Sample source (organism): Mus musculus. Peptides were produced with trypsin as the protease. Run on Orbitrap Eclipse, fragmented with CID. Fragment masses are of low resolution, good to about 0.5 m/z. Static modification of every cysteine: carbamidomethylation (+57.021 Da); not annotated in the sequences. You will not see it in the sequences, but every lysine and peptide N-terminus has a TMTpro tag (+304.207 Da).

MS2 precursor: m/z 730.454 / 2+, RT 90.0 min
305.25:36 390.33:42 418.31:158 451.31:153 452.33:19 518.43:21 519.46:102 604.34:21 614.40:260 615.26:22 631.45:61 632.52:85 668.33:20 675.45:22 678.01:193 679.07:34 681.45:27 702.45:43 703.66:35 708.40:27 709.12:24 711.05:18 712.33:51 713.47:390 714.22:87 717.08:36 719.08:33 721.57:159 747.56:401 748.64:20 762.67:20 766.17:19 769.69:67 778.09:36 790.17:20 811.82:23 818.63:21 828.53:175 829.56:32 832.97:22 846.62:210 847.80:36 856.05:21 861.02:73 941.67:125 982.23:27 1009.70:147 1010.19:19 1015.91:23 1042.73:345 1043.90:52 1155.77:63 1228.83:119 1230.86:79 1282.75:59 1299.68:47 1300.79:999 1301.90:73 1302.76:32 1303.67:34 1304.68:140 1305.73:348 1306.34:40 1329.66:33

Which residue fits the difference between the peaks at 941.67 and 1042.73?
The difference is 101.06, which corresponds to threonine (T), residue mass 101.05.

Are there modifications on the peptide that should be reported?
Nope.

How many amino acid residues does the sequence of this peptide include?
7 residues long.

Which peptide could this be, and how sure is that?
- LTLDVYK: 0.99

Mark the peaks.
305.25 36 ?
390.33 42 a1+
418.31 158 b1+
451.31 153 y1+
452.33 19 y1+ isotope
518.43 21 ?
519.46 102 b2+
604.34 21 ?
614.40 260 y2+
615.26 22 y2+ isotope
631.45 61 ?
632.52 85 b3+
668.33 20 ?
675.45 22 ?
678.01 193 ?
679.07 34 ?
681.45 27 ?
702.45 43 ?
703.66 35 ?
708.40 27 ?
709.12 24 ?
711.05 18 ?
712.33 51 ?
713.47 390 y3+
714.22 87 ?
717.08 36 ?
719.08 33 ?
721.57 159 precursor-H2O++
747.56 401 b4+
748.64 20 b4+ isotope
762.67 20 ?
766.17 19 ?
769.69 67 ?
778.09 36 ?
790.17 20 ?
811.82 23 ?
818.63 21 a5+
828.53 175 y4+
829.56 32 y4+ isotope
832.97 22 ?
846.62 210 b5+
847.80 36 b5+ isotope
856.05 21 ?
861.02 73 ?
941.67 125 y5+
982.23 27 ?
1009.70 147 b6+
1010.19 19 ?
1015.91 23 ?
1042.73 345 y6+
1043.90 52 y6+ isotope
1155.77 63 ?
1228.83 119 ?
1230.86 79 ?
1282.75 59 ?
1299.68 47 ?
1300.79 999 ?
1301.90 73 ?
1302.76 32 ?
1303.67 34 ?
1304.68 140 ?
1305.73 348 ?
1306.34 40 ?
1329.66 33 ?

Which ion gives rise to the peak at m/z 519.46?
You are looking at b2+ at m/z 519.46, which corresponds to the first 2 residues (LT), charge 1+.

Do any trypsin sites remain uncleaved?
The peptide contains none.

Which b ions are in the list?
b1, b2, b3, b4, b5 and b6.

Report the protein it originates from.
ABC-type organic anion transporter ABCA8A (Abca8a, Q8K442), residues 500 to 506.